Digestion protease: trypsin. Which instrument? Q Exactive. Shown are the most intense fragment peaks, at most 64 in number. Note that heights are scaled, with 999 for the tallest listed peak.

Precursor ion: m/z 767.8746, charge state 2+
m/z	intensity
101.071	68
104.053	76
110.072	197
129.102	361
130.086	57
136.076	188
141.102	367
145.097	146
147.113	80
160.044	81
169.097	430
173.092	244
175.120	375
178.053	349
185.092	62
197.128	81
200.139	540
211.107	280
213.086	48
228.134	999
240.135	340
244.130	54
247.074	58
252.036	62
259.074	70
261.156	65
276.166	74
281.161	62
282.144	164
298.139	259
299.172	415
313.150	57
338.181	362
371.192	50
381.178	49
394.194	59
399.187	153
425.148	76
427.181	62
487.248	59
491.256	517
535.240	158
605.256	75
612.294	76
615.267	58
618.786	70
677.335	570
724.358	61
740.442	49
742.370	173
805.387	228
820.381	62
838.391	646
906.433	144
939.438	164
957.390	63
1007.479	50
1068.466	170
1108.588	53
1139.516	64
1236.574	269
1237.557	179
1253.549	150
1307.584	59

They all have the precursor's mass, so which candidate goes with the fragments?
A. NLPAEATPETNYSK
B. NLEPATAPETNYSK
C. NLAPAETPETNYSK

Candidate C.

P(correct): 99%
Assigned peaks: 129.102 = y1-H2O+, 130.086 = y1-NH3+, 136.076 = Imm-Y, 147.113 = y1+, 200.139 = a2+, 211.107 = b2-NH3+, 228.134 = b2+, 240.135 = int(APA), 281.161 = b3-H2O+, 282.144 = b3-NH3+, 298.139 = int(PAE), 299.172 = b3+, 399.187 = int(PAET), 605.256 = int(PETNY), 612.294 = y5+, 618.786 = y11++, 820.381 = y7-H2O+, 838.391 = y7+, 906.433 = b9-NH3+, 939.438 = y8+, 1007.479 = b10-NH3+, 1068.466 = y9+, 1139.516 = y10+, 1236.574 = y11+